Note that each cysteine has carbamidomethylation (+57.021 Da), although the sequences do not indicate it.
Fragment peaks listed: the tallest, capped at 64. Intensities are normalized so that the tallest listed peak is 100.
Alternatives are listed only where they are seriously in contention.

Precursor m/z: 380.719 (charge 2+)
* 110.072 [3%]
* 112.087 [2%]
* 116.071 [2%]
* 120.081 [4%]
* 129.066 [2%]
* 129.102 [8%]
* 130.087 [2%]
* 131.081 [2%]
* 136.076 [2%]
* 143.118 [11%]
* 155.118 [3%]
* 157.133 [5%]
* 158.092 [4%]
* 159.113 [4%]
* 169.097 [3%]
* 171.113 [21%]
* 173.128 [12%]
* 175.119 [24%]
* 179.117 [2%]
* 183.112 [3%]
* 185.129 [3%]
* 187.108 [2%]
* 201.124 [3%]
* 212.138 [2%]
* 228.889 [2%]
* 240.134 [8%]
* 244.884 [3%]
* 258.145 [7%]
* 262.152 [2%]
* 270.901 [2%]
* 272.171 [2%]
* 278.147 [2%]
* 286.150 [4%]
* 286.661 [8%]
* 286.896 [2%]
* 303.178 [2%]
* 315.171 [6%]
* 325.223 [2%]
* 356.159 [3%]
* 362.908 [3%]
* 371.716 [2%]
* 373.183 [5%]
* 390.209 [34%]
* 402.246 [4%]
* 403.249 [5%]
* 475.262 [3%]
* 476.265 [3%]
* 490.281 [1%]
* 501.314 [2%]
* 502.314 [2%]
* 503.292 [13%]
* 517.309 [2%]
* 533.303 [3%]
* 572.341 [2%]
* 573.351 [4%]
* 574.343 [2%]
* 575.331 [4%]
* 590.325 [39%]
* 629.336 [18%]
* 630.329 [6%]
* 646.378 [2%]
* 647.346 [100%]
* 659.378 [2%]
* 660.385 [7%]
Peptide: LGSLSQR
Estimated probability: 95%
Formula: C31H57N11O11
Theoretical neutral mass: 759.4239 Da
Explained intensity: 72%
Backbone bonds with an ion: 6 of 6
Neutral mass: 759.423 Da
Order taken from the database: none
Assigned peaks: 112.087 -> immonium R-NH3, 143.118 -> a2, 158.092 -> y1-NH3, 171.113 -> b2, 173.128 -> internal SL-CO, 175.119 -> y1, 183.112 -> internal SL-H2O, 201.124 -> internal SL, 240.134 -> b3-H2O, 258.145 -> b3, 286.150 -> y2-NH3, 286.661 -> y5-H2O++, 303.178 -> y2, 315.171 -> y6-H2O++, 371.716 -> precursor-H2O++, 373.183 -> y3-NH3, 390.209 -> y3, 503.292 -> y4, 590.325 -> y5, 629.336 -> y6-H2O, 647.346 -> y6

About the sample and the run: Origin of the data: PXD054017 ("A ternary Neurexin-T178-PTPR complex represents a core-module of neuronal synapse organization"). Species in the dataset: Mus musculus and Rattus norvegicus. Protein digestion was performed with trypsin.